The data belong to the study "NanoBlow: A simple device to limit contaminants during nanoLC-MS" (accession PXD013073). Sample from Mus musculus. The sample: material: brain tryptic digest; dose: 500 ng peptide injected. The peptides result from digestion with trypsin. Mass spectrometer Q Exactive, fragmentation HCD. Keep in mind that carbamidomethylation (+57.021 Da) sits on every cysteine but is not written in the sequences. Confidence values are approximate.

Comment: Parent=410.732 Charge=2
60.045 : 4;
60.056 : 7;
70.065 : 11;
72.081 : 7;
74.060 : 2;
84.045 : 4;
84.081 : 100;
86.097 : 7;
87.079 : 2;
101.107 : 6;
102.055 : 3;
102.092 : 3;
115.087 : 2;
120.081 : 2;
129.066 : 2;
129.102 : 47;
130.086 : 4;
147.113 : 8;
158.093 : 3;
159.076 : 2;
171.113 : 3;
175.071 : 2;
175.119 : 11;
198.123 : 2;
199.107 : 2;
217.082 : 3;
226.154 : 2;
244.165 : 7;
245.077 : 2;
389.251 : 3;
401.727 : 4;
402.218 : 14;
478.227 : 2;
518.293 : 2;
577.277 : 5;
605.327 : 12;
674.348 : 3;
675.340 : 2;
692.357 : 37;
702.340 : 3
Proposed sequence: KSSETLR
How sure: 99%
Molecular formula: C33H61N11O13; Calculated mass: 819.4450 Da; Backbone bonds with an ion: 5 of 6; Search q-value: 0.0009; Precursor neutral mass: 819.449 Da
Fragment matches:
175.119  y1
389.251  y3
518.293  y4
605.327  y5
692.357  y6
158.093  y1-17
674.348  y6-18
198.123  b2-18
199.107  b2-17
101.107  a1
401.727  p-18^2+
402.218  p-17^2+
60.045  S immonium
74.060  T immonium
84.045  E-18 immonium
84.081  K-17 immonium
86.097  L/I immonium
102.055  E immonium